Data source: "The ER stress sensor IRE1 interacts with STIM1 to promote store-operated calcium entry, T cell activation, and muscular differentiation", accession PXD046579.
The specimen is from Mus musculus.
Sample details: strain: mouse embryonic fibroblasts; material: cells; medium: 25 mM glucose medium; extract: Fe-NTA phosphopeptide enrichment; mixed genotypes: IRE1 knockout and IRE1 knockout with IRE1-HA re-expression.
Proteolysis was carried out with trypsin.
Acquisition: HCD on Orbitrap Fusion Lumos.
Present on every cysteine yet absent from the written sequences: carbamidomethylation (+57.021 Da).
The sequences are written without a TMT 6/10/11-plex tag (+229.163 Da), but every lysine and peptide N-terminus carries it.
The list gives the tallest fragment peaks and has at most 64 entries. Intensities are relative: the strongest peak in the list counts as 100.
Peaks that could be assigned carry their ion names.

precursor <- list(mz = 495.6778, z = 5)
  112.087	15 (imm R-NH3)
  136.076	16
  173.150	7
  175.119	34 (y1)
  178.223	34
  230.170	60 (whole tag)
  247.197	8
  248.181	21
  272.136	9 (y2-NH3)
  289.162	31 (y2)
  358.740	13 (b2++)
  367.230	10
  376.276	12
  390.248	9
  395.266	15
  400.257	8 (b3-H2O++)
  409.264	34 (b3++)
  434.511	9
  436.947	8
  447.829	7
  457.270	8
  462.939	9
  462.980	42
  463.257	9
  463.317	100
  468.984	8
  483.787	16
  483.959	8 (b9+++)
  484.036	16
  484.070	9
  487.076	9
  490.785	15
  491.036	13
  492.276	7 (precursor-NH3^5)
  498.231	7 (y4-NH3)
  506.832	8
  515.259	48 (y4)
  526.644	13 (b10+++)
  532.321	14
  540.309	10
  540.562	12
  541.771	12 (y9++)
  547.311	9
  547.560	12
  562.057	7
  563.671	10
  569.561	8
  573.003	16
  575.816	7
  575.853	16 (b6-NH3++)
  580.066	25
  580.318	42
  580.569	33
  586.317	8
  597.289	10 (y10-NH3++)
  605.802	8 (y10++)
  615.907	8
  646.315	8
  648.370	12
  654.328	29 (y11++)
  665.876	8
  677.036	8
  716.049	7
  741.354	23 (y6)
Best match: EKTPPRPQGQRPEPENR
ID confidence: secure
Monoisotopic mass: 2473.3555 Da
Share of listed intensity explained: 36%
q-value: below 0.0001
From protein: E3 ubiquitin-protein ligase RNF185 (Rnf185, Q91YT2)
Residues: 104-120
Stretches of unproven order: E1-K2, P4-R6, P12-E13, P14-E15